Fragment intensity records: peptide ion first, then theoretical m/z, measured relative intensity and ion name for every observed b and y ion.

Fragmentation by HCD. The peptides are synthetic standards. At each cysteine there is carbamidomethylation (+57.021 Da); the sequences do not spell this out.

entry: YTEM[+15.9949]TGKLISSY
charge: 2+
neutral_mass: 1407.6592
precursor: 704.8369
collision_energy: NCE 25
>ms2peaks
1053.529 = 100% b9
182.081 = 76% y1
269.113 = 72% y2
356.145 = 66% y3
940.444 = 40% b8
1015.513 = 38% y9
868.477 = 36% y8
1140.561 = 35% b10
1144.555 = 33% y10
767.430 = 33% y7
265.118 = 30% b2
614.300 = 18% b11++
572.781 = 17% y10++
827.360 = 15% b7
541.196 = 15% b4
623.305 = 15% y11++
394.161 = 12% b3
470.726 = 11% b8++
1245.603 = 11% y11
1227.593 = 11% b11
642.244 = 10% b5
570.784 = 10% b10++
527.268 = 8% b9++
582.313 = 6% y5
469.229 = 6% y4
699.265 = 5% b6
710.408 = 4% y6
508.260 = 3% y9++

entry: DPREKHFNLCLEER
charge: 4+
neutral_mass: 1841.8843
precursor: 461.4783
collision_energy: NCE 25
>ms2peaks
433.204 = 100% y3
433.208 = 100% b10+++
546.288 = 75% y4
304.162 = 36% y2
649.309 = 27% b10++
569.294 = 24% b9++
706.319 = 12% y5
512.752 = 11% b8++
175.119 = 8% y1
379.865 = 8% b9+++
273.648 = 7% y4++
353.663 = 5% y5++
705.851 = 5% b11++
455.730 = 4% b7++
342.170 = 2% b8+++
410.205 = 2% y6++
626.326 = 1% b5
470.903 = 1% b11+++
217.106 = 1% y3++
382.196 = 1% b6++

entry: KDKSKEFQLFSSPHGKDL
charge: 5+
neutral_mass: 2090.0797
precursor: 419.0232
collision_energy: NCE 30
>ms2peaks
333.682 = 100% y6++
494.248 = 83% y9++
420.714 = 71% y8++
432.235 = 66% b7++
432.245 = 66% y4
666.357 = 61% y6
132.102 = 54% y1
569.304 = 47% y5
285.156 = 42% y5++
840.421 = 40% y8
496.264 = 37% b8++
377.198 = 29% y7++
753.389 = 23% y7
552.806 = 22% b9++
244.129 = 17% b2
247.129 = 13% y2
375.224 = 12% y3
288.492 = 8% b7+++
372.224 = 8% b3
550.790 = 7% y10++
987.489 = 6% y9
716.394 = 5% b6
329.835 = 5% y9+++

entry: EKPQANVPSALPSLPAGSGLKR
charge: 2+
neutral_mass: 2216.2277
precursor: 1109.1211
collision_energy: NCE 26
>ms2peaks
1450.838 = 100% y15
980.552 = 86% y20++
1082.632 = 49% y11
767.405 = 46% b7
785.463 = 26% y8
1135.611 = 24% b11
175.119 = 15% y1
1663.949 = 11% y17
1549.906 = 9% y16
1195.716 = 8% y12
1432.779 = 8% b14
1044.600 = 7% y21++
483.256 = 7% b4
1022.527 = 6% b10
554.293 = 6% b5
985.579 = 4% y10

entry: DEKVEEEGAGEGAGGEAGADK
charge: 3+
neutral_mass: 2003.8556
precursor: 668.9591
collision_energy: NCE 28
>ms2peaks
704.321 = 100% y8
832.380 = 87% y10
647.299 = 25% y7
775.358 = 21% y9
987.427 = 19% b9
916.389 = 18% b8
461.235 = 17% y5
615.760 = 15% b12++
1044.448 = 14% b10
1018.444 = 14% y12
390.198 = 13% y4
509.725 = 10% y12++
522.728 = 9% b10++
472.240 = 9% b4
601.283 = 9% b5
730.325 = 9% b6
651.278 = 8% b13++
859.368 = 8% b7
961.422 = 8% y11
458.698 = 8% b8++
587.249 = 7% b11++
416.693 = 7% y10++
590.278 = 7% y6
1230.512 = 7% b12
1173.491 = 6% b11
262.140 = 6% y2
494.217 = 6% b9++
245.077 = 5% b2
430.188 = 5% b7++
573.755 = 5% y14++
388.183 = 4% y9++
147.113 = 3% y1

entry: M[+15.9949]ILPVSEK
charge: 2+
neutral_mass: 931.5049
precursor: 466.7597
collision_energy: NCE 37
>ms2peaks
559.309 = 100% y5
363.187 = 74% y3
672.393 = 36% y6
261.127 = 30% b2
147.113 = 29% y1
374.211 = 23% b3
462.256 = 13% y4
276.155 = 10% y2
280.158 = 8% y5++
785.477 = 3% y7
336.700 = 1% y6++
570.332 = 1% b5

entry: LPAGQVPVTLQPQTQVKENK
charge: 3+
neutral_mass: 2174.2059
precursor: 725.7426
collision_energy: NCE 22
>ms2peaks
536.293 = 100% y9++
805.449 = 62% y14++
1071.579 = 50% y9
566.330 = 49% b6
983.042 = 26% y18++
863.499 = 20% b9
211.144 = 19% b2
1104.641 = 18% b11
261.156 = 17% y2
762.451 = 16% b8
467.261 = 13% b5
947.523 = 12% y17++
854.983 = 12% y15++
976.583 = 11% b10
846.468 = 11% y7
282.181 = 11% b3
958.036 = 8% b18++
518.293 = 7% y4
600.323 = 7% y10++
390.198 = 6% y3
423.738 = 6% y7++
147.113 = 5% y1
339.203 = 4% b4
656.865 = 4% y11++
617.362 = 4% y5
919.013 = 4% y16++
1199.638 = 3% y10
974.527 = 3% y8
745.420 = 3% y6
1015.057 = 2% b19++

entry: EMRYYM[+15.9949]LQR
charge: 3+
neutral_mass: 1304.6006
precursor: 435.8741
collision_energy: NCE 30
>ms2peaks
416.262 = 100% y3
303.178 = 50% y2
175.119 = 36% y1
743.318 = 12% b5
563.297 = 12% y4
523.266 = 11% y7++
588.786 = 9% y8++
580.255 = 6% b4
417.191 = 5% b3
890.354 = 2% b6
282.152 = 1% y4++

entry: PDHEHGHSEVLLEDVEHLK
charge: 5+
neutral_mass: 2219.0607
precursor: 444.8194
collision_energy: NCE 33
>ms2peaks
513.705 = 100% b9++
563.239 = 72% b10++
313.187 = 43% y5++
740.394 = 34% y6
869.436 = 28% y7
397.256 = 26% y3
526.298 = 24% y4
405.668 = 21% b7++
619.781 = 20% b11++
147.113 = 20% y1
449.184 = 16% b8++
625.367 = 14% y5
260.197 = 13% y2
342.806 = 12% b9+++
213.087 = 9% b2
810.328 = 8% b7
491.764 = 7% y8++
982.520 = 7% y8
370.701 = 6% y6++
1026.402 = 6% b9
350.146 = 5% b3
225.094 = 4% b6+++

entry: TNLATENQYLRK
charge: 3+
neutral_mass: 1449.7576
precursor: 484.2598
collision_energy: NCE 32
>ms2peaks
216.098 = 100% b2
526.280 = 97% y8++
561.799 = 84% y9++
821.463 = 63% y6
579.361 = 45% y4
618.341 = 44% y10++
950.505 = 34% y7
1051.553 = 34% y8
707.420 = 27% y5
475.756 = 26% y7++
416.298 = 23% y3
411.235 = 23% y6++
303.214 = 19% y2
1122.590 = 17% y9
675.362 = 14% y11++
329.182 = 14% b3
147.113 = 9% y1